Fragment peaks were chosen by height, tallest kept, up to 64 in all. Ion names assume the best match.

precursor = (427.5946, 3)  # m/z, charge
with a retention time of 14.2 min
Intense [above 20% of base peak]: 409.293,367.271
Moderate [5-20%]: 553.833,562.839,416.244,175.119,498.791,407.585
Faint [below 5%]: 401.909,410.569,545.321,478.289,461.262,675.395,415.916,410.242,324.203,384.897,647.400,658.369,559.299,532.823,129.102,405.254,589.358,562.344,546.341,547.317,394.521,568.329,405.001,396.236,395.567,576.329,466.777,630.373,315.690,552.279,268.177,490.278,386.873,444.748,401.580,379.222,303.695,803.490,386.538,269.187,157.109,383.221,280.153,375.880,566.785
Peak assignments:
mz,ion
175.119,y1
478.289,y3
303.695,y4^2
498.791,y7^2
384.897,y8^3
576.329,b4
675.395,b5
803.490,b6
553.833,b8^2
157.109,y1-H2O
461.262,y3-NH3
589.358,y4-NH3
490.278,y7-NH3^2
568.329,y8-NH3^2
268.177,b2-NH3
559.299,b4-NH3
280.153,b4-NH3^2
658.369,b5-NH3
466.777,b7-H2O^2
545.321,b8-NH3^2
647.400,a5
Assignment: KRYQVKFRR, 0.99
Molecular formula: C58H97N21O12; Calculated mass: 1279.7626 Da; Precursor mass error: -0.5 ppm; Explained intensity: 26%; Backbone bonds with an ion: 6 of 8; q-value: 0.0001; Neutral mass: 1279.762 Da; Order not fixed by the main ion series: Y3-Q4, F7-R8

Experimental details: The sample was taken from Homo sapiens. The sample: material: CD34-enriched hematopoietic progenitor cells from mobilized blood; clinical group: benign (no hematological malignancy); extract: HLA class I peptides (W6/32 immunoaffinity); method: nano-LC-MS/MS, Orbitrap Fusion Lumos, CID, positive. Digestion enzyme: none used. The peptide ions were fragmented by CID.